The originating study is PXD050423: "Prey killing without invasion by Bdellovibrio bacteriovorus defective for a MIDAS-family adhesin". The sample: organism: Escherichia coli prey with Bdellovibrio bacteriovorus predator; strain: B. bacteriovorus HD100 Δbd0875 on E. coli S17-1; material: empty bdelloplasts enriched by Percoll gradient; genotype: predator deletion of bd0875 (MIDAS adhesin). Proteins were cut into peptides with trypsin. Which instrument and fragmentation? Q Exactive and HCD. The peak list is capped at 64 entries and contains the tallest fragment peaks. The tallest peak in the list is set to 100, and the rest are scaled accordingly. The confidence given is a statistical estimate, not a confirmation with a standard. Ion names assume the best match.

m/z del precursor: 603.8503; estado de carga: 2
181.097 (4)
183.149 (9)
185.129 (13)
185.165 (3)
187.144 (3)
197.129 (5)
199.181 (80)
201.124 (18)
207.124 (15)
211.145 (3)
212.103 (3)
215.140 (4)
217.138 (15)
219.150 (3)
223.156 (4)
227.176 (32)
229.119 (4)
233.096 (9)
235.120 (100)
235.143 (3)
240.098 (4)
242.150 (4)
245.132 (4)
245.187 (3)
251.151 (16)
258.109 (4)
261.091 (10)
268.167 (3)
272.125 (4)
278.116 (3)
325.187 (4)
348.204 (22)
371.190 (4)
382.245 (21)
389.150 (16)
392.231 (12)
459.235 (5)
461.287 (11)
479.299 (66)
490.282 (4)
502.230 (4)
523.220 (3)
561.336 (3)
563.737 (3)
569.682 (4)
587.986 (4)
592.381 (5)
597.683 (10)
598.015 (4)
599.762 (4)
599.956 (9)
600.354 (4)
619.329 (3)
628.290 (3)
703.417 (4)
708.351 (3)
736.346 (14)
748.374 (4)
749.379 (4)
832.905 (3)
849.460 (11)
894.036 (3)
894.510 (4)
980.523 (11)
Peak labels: 245.187 [y2], 382.245 [y3], 479.299 [y4], 592.381 [y5], 980.523 [y8], 227.176 [b2], 461.287 [y4-H2O], 703.417 [y6-NH3], 199.181 [a2], 348.204 [int. LPH], 389.150 [int. MEQ], 502.230 [int. LMEQ]
Rank 1: LLMEQLPHLL [99%]
Mods: none
Chemical formula: C56H95N13O14S
Error: +1.5 ppm
Cleavages seen: 5 of 9
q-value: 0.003
Precursor neutral mass: 1205.686 Da
Cleavage: one end was not made by the enzyme
Residues the ladder does not order: M3-Q5